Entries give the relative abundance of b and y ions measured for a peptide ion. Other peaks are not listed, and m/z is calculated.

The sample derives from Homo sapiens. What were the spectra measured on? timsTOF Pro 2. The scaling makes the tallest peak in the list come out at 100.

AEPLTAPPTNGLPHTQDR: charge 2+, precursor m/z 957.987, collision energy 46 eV
<peaks>
298.140 = 100% [b3]
411.224 = 59% [b4]
512.271 = 13% [b5]
519.252 = 37% [y4]
583.309 = 79% [b6]
656.311 = 59% [y5]
753.364 = 96% [y6]
923.469 = 73% [y8]
992.505 = 35% [b10]
</peaks>

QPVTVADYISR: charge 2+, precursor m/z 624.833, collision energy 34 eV
<peaks>
375.235 = 27% [y3]
538.298 = 74% [y4]
653.325 = 47% [y5]
724.362 = 100% [y6]
823.431 = 32% [y7]
924.479 = 53% [y8]
987.515 = 31% [b9]
1023.547 = 27% [y9]
1120.600 = 20% [y10]
</peaks>

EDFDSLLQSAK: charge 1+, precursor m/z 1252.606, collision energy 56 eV
<peaks>
433.241 = 52% [y4]
507.172 = 82% [b4]
546.325 = 77% [y5]
707.288 = 89% [b6]
746.441 = 89% [y7]
820.372 = 100% [b7]
861.468 = 70% [y8]
948.431 = 64% [b8]
1008.536 = 47% [y9]
1106.500 = 53% [b10]
</peaks>